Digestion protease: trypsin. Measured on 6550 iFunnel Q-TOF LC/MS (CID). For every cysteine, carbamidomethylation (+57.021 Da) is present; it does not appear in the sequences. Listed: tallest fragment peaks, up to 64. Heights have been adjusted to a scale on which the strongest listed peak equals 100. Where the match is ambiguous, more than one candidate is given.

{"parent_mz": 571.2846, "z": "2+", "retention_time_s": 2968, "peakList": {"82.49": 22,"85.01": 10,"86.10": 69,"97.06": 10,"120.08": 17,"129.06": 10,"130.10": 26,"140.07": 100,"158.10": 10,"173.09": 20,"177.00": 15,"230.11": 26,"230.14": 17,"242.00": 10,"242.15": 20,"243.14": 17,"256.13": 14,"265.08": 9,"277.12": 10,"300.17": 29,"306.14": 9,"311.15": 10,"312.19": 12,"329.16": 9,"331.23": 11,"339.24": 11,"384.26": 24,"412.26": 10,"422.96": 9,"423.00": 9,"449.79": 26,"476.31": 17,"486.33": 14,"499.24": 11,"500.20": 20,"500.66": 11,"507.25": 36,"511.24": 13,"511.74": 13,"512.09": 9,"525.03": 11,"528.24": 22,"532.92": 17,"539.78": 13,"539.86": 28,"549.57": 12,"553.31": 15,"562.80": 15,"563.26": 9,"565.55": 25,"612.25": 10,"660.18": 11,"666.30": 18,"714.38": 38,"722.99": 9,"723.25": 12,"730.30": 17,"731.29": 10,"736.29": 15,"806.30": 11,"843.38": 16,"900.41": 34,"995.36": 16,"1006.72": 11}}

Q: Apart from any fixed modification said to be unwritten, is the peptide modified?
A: Yes. Reportable: oxidation on M10.

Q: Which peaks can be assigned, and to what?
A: y4 528.24 | y6 730.30 | y7 843.38 | y8 900.41 | y9^2+ 507.25 | b2 129.06 | b3 242.15 | b5 412.26 | y2-17 277.12 | y6-64 666.30 | a5 384.26 | imm. L/I 86.10 | imm. F 120.08

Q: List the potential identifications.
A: AGIGLSDSFM[+15.9949]K
Reliability: 0.95
Also possible: n/a

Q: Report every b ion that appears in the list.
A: b2, b3 and b5.

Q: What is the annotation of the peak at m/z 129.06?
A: The peak at m/z 129.06 is the ion b2, which here means the first 2 residues (AG), charge 1+.

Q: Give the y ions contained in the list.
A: y4, y6, y7, y8 and y9.

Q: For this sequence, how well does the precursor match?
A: Calc. m/z 571.2815, error +5.4 ppm.